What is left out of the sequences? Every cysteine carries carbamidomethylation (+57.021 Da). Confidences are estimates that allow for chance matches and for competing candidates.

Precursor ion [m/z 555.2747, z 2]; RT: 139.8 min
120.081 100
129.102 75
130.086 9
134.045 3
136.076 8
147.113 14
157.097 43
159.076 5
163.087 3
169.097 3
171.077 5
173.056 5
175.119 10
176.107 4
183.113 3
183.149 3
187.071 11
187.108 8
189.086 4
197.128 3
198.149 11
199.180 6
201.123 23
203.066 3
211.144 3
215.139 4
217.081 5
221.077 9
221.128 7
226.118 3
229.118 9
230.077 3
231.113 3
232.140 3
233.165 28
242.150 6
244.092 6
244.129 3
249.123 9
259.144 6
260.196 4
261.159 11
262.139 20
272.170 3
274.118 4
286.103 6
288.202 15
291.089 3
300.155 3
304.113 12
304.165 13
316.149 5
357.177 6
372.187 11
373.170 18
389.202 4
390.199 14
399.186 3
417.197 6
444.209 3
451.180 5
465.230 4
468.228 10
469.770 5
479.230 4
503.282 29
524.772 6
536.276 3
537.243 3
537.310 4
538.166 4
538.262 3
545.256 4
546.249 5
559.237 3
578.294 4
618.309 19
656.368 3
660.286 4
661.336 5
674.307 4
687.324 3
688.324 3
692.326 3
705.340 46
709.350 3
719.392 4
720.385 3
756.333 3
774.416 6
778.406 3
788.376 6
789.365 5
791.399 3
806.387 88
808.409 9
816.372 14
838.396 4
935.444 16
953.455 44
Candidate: [Carbamyl]-LFTSDLQDK - 0.99
Mods: carbamylation on the N-terminus | Elemental formula: C48H76N12O18 | Monoisotopic mass: 1108.5401 Da | Matched intensity: 68% | Bond coverage: 8 of 8 | From protein: Nucleoporin Nup37 (NUP37, Q8NFH4) | Residues: 106-114 | Species: Homo sapiens
Annotated peaks:
y(1)+	147.113
y(2)+	262.139
y(3)+	390.199
y(4)+	503.282
y(5)+	618.309
y(6)+	705.340
y(7)+	806.387
y(8)+	953.455
b(1)+	157.097
b(2)+	304.165
y(1)-NH3+	130.086
y(2)-H2O+	244.129
y(3)-H2O+	372.187
y(3)-NH3+	373.170
y(6)-H2O+	687.324
y(7)-H2O+	788.376
y(7)-NH3+	789.365
y(8)-H2O+	935.444
y(8)-H2O++	468.228
a(1)+	129.102
int(TS-H2O)	171.077
int(TS)	189.086
int(DL-CO)	201.123
int(SD)	203.066
int(FT-CO)	221.128
int(DL)	229.118
int(FT-H2O)	231.113
int(LQ)	242.150
int(QD)	244.092
int(FT)	249.123
int(TSD-H2O)	286.103
int(TSD)	304.113
int(SDL)	316.149
int(DLQ)	357.177
int(TSDL)	417.197
int(SDLQ)	444.209
int(FTSD)	451.180
immonium F	120.081

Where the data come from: Origin (species): Homo sapiens. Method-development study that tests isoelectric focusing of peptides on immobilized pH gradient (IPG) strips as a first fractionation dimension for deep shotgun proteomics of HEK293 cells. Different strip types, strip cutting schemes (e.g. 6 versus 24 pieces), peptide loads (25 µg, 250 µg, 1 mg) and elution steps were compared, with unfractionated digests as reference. Sample details: run type: fraction series; strain: HEK293; material: cells; dose: 250 µg peptide; fraction: 01. Proteolysis was carried out with trypsin. Fragmentation by HCD.